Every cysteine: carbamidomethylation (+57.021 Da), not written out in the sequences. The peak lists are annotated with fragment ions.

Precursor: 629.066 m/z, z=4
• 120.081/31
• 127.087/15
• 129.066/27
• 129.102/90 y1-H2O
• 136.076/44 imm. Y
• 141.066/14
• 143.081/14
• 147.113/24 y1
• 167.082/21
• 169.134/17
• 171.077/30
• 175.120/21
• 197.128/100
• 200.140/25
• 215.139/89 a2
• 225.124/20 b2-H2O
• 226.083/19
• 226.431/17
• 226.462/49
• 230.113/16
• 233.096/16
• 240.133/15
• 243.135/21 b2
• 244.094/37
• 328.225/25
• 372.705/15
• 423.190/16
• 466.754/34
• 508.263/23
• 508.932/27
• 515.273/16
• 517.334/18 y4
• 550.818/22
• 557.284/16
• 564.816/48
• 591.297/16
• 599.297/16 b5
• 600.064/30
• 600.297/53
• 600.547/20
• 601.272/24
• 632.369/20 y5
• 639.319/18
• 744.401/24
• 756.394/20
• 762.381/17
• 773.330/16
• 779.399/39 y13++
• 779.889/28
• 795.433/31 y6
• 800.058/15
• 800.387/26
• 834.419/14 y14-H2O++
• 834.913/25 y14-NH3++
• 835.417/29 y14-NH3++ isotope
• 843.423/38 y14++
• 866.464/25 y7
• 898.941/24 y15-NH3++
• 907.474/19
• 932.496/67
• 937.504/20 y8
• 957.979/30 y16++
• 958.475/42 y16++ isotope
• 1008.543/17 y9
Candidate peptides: {"EIENLTQQYEEKAAAYDKLEK": 0.99}
Chemical formula: C110H173N27O40
Theoretical neutral mass: 2512.2333 Da
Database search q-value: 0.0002
Protein: Myosin-11 (MYH11, P35749)
Residues: 1400-1420

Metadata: Organism of origin: Homo sapiens. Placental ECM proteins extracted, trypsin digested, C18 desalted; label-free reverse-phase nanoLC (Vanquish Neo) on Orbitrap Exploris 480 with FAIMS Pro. Recorded for this sample: material: decellularized placental extracellular matrix. Proteins were subjected to digestion with trypsin. Acquisition instrument: Orbitrap Exploris 480.